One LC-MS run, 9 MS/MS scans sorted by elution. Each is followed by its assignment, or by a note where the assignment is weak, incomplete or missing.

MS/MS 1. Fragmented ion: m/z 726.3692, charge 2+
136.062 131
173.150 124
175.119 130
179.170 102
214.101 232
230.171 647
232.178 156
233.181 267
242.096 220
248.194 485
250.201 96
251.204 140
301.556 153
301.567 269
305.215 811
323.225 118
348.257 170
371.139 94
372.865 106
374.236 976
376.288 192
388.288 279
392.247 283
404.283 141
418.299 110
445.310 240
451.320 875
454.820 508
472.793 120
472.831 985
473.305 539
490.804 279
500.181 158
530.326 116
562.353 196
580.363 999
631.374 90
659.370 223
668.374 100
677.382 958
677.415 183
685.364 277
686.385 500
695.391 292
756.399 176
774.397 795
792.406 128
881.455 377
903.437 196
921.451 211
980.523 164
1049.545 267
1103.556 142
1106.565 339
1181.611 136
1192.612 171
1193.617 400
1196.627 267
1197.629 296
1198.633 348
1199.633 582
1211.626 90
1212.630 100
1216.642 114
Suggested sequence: (tmtpro)-S(ph)VGEDEK(tmtpro)
Reliability: confident
Calculated monoisotopic mass: 1450.7202 Da; Share of listed intensity explained: 34%; Organism: Mus musculus; Residues the ladder does not order: G3-E4
Assignments: 305.22: tag ion, 451.32: y1, 473.31: b2-H3PO4, 530.33: b3-H3PO4, 562.35: y2-H2O, 580.36: y2, 659.37: b4-H3PO4, 677.38: p-H3PO4(2+), 695.39: y3, 774.40: b5-H3PO4, 881.46: y5, 903.44: b6-H3PO4, 980.52: y6

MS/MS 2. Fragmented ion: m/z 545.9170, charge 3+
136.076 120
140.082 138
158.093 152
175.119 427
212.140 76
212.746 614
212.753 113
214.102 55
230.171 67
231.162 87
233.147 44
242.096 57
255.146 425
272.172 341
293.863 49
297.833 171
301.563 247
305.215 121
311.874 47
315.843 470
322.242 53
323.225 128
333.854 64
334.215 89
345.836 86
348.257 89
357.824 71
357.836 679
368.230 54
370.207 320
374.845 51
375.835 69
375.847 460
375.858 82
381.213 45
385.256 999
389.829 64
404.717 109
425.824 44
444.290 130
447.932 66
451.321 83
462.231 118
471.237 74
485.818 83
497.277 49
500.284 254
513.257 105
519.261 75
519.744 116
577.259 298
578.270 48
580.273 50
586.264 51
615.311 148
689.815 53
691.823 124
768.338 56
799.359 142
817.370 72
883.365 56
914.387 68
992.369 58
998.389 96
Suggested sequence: (tmtpro)-RYDS(ph)DDDLPR
Reliability: confident
Calculated monoisotopic mass: 1634.7262 Da; Share of listed intensity explained: 45%; Organism: Mus musculus; Residues the ladder does not order: Y2-D3, S4-D5
Assignments: 136.08: immonium Y, 158.09: y1-NH3, 175.12: y1, 231.16: b1(2+), 255.15: y2-NH3, 272.17: y2, 305.22: tag ion, 368.23: y3-NH3, 370.21: b3(2+), 385.26: y3, 404.72: b4-H3PO4(2+), 462.23: b5-H3PO4(2+), 500.28: y4, 513.26: p-H3PO4(3+), 519.74: b6-H3PO4(2+), 577.26: b7-H3PO4(2+), 615.31: y5, 799.36: y7-H3PO4, 914.39: y8-H3PO4

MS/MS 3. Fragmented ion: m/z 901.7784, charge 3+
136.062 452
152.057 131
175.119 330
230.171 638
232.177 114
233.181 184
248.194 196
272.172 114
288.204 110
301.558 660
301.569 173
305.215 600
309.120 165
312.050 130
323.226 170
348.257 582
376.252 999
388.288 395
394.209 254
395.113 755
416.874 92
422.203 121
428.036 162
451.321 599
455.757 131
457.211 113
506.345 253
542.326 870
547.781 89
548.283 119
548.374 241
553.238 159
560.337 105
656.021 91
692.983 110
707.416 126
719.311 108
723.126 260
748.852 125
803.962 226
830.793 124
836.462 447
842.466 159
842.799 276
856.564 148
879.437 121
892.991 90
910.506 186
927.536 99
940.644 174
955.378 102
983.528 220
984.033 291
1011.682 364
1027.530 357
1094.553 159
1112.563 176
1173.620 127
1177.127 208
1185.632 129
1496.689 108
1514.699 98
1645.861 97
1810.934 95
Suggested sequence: (tmtpro)-APS(ph)PRDS(ph)DAESDAGK(tmtpro)K(tmtpro)
Reliability: possible
Other contenders: (tmtpro)-APS(ph)PRDSDAES(ph)DAGK(tmtpro)K(tmtpro) - unlikely
Organism: Mus musculus
Assignments (first sequence): 305.22: tag ion, 348.26: a1, 376.25: b1, 451.32: y1, 455.76: b6-H3PO4(2+), 506.35: y4(2+), 542.33: b3-H3PO4, 707.42: y8(2+), 910.51: b6-H3PO4, 940.64: y3, 983.53: y13-H3PO4(2+), 984.03: y13-H3PO4(2+) M+1, 1011.68: y4

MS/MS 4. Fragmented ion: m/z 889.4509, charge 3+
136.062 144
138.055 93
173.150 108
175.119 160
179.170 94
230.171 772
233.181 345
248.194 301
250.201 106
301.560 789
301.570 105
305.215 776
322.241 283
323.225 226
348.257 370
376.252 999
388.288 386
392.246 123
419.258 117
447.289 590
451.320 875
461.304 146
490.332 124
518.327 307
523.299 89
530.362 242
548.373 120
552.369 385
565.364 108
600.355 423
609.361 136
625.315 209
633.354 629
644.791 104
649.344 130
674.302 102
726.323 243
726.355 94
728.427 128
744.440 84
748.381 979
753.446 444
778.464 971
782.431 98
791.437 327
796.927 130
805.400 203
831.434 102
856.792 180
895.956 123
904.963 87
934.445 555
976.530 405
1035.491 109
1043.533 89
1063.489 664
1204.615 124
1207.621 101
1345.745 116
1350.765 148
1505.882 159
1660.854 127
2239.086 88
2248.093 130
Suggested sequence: (tmtpro)-AAADDGEEPK(tmtpro)S(ph)EPETK(tmtpro)
Reliability: confident
Calculated monoisotopic mass: 2665.3306 Da; Share of listed intensity explained: 57%; Organism: Mus musculus; Residues the ladder does not order: P9-K10, S11-E12, P13-E14
Assignments: 305.22: tag ion, 348.26: a1, 376.25: b1, 447.29: b2, 451.32: y1, 490.33: a3, 518.33: b3, 530.36: int. PK(tmtpro), 552.37: y2, 633.35: b4, 748.38: b5, 753.45: y8-H3PO4(2+), 778.46: y4, 796.93: b10(2+), 805.40: b6, 831.43: b11-H3PO4(2+), 856.79: p-H3PO4(3+), 895.96: b12-H3PO4(2+), 934.45: b7, 976.53: y6-H3PO4, 1035.49: a8, 1063.49: b8, 1505.88: y8-H3PO4

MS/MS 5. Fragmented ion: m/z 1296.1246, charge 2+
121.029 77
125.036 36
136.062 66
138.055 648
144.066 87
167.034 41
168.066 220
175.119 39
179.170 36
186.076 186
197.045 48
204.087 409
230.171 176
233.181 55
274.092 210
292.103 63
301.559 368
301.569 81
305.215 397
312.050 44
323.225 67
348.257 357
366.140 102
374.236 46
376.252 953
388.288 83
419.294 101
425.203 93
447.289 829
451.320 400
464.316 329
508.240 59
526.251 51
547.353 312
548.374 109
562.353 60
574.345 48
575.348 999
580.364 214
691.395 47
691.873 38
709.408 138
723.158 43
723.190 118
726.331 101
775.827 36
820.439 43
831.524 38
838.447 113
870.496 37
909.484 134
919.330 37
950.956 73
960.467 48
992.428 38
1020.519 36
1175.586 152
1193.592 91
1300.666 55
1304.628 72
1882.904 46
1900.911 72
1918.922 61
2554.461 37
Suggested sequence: (tmtpro)-AAQPPTETAES(ph)SQAEEEK(tmtpro)
Reliability: possible
Other contenders: (tmtpro)-AAQPPTETAESS(ph)QAEEEK(tmtpro) - possible
Organism: Mus musculus
Assignments (first sequence): 305.22: tag ion, 348.26: a1, 376.25: b1, 419.29: a2, 425.20: int. PPTE, 447.29: b2, 451.32: y1, 526.25: int. PPTET, 547.35: a3, 562.35: y2-H2O, 575.35: b3, 580.36: y2, 691.40: y3-H2O, 709.41: y3, 820.44: y4-H2O, 838.45: y4, 870.50: b6, 909.48: y5, 1020.52: y6-NH3, 1193.59: y8-H3PO4, 1300.67: b10, 1918.92: y15-H3PO4

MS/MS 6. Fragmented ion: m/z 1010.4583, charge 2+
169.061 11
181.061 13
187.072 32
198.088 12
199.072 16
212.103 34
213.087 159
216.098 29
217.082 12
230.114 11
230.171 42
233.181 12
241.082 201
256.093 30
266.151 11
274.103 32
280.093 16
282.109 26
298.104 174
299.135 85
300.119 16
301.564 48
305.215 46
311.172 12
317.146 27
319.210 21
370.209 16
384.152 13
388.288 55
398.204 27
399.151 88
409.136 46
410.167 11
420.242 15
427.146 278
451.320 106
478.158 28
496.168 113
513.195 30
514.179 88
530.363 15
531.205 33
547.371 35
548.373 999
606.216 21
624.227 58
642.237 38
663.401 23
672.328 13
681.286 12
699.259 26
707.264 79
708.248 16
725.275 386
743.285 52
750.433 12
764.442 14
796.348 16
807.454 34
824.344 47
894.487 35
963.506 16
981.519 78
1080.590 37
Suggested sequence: (ac)-S(ph)EGESQTVVSSGSDPK(tmtpro)
Reliability: confident
Calculated monoisotopic mass: 2018.9006 Da; Share of listed intensity explained: 67%; Organism: Mus musculus; Residues the ladder does not order: S1-V8
Assignments: 169.06: int. EG-H2O, 187.07: int. EG, 198.09: int. SQ-H2O, 199.07: int. ES-H2O, 212.10: int. QT-H2O, 213.09: int. DP, 216.10: int. SQ, 217.08: int. ES, 230.11: int. QT, 241.08: b2-H3PO4, 256.09: int. GES-H2O, 274.10: int. GES, 282.11: int. SDP-H2O, 298.10: b3-H3PO4, 299.14: int. SQT-H2O, 300.12: int. SDP, 305.22: tag ion, 317.15: int. SQT, 427.15: b4-H3PO4, 451.32: y1, 514.18: b5-H3PO4, 530.36: y2-H2O, 548.37: y2, 642.24: b6-H3PO4, 663.40: y3, 743.29: b7-H3PO4, 750.43: y4, 807.45: y5, 894.49: y6, 963.51: y7-H2O, 981.52: y7, 1080.59: y8

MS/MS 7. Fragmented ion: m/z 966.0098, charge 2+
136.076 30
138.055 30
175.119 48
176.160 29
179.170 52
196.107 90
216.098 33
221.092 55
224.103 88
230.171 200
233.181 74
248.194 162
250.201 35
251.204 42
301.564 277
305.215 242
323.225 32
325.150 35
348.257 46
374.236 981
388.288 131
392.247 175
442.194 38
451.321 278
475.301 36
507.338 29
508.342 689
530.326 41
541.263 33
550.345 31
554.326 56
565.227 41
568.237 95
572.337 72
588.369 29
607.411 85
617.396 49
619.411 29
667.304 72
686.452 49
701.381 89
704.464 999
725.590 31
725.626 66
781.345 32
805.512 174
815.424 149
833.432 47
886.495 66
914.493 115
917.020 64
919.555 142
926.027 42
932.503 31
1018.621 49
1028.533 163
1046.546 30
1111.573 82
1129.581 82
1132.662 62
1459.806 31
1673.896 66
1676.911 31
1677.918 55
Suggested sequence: (tmtpro)-S(ph)PTENVNTPVGK(tmtpro)
Reliability: probable
Other contenders: (tmtpro)-SPT(ph)ENVNTPVGK(tmtpro) - unlikely
Calculated monoisotopic mass: 1930.0058 Da; Share of listed intensity explained: 50%; Organism: Mus musculus; Residues the ladder does not order: P2-E4
Assignments (first sequence): 216.10: int. NT, 305.22: tag ion, 442.19: int. PTEN, 451.32: y1, 508.34: y2, 541.26: int. PTENV, 572.34: b3-H3PO4, 607.41: y3, 686.45: y4-H2O, 701.38: b4-H3PO4, 704.46: y4, 781.35: b4-H2O, 805.51: y5, 815.42: b5-H3PO4, 914.49: b6-H3PO4, 917.02: p-H3PO4(2+), 919.56: y6, 1018.62: y7, 1028.53: b7-H3PO4, 1129.58: b8-H3PO4, 1132.66: y8, 1459.81: y11

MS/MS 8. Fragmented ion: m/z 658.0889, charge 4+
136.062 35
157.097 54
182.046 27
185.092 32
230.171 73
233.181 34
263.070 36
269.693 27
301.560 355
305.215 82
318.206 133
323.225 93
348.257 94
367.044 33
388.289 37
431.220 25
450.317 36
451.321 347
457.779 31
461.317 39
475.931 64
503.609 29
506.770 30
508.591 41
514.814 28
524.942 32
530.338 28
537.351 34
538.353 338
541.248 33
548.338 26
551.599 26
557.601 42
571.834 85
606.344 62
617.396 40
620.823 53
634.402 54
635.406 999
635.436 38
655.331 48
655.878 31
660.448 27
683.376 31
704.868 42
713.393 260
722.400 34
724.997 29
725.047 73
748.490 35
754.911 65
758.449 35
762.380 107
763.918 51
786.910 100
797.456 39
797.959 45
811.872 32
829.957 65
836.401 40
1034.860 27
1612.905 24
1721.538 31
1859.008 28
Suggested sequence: (tmtpro)-RS(ph)LDRLDS(ph)VDM(ox)LLPSK(tmtpro)
Reliability: confident
Calculated monoisotopic mass: 2628.3245 Da; Share of listed intensity explained: 52%; Organism: Mus musculus; Residues the ladder does not order: S2-R5, L6-D7, S8-D10, M11-L12
Assignments: 157.10: int. PS-CO, 185.09: int. PS, 263.07: int. DM(ox), 305.22: tag ion, 318.21: y3(2+), 451.32: y1, 457.78: b5-H3PO4(2+), 461.32: b1, 506.77: b5(2+), 530.34: b2-H3PO4, 538.35: y2, 541.25: b10(3+), 571.83: b7-H3PO4(2+), 617.40: y3-H2O, 620.82: b7(2+), 635.41: y3, 655.33: b8-H3PO4(2+), 704.87: b9-H3PO4(2+), 748.49: y4, 758.45: b4-H3PO4, 762.38: b10-H3PO4(2+)

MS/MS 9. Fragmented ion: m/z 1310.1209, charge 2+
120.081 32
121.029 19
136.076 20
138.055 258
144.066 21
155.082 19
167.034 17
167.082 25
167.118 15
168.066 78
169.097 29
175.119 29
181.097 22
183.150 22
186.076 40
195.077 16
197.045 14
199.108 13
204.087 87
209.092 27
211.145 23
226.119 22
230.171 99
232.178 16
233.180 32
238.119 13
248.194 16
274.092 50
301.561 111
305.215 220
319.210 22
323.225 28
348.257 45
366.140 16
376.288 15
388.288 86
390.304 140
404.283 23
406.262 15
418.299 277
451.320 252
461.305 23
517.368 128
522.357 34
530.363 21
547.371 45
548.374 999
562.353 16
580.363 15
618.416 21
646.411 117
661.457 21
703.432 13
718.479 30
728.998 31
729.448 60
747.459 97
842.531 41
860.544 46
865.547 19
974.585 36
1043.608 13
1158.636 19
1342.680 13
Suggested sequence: (tmtpro)-IVETINS(ph)DS(ph)DSEFGIPK(tmtpro)
Reliability: possible
Other contenders: (tmtpro)-IVETINS(ph)DSDS(ph)EFGIPK(tmtpro) - unlikely; (tmtpro)-IVETINSDS(ph)DS(ph)EFGIPK(tmtpro) - unlikely
Organism: Mus musculus
Assignments (first sequence): 120.08: immonium F, 183.15: int. IP-CO, 211.15: int. IP, 305.22: tag ion, 390.30: a1, 418.30: b1, 451.32: y1, 517.37: b2, 530.36: y2-H2O, 548.37: y2, 618.42: a3, 646.41: b3, 661.46: y3, 718.48: y4, 729.45: b4-H2O, 747.46: b4, 842.53: b5-H2O, 860.54: b5, 865.55: y5, 974.59: b6, 1043.61: b7-H3PO4, 1158.64: b8-H3PO4

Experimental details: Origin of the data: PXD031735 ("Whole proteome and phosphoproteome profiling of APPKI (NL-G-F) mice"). Source species: Mus musculus. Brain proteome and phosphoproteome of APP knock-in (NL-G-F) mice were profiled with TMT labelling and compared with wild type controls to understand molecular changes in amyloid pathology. Recorded for this sample: material: brain. The digest was prepared with trypsin. The peptide ions were fragmented by HCD; the mass spectrometer was Q Exactive HF.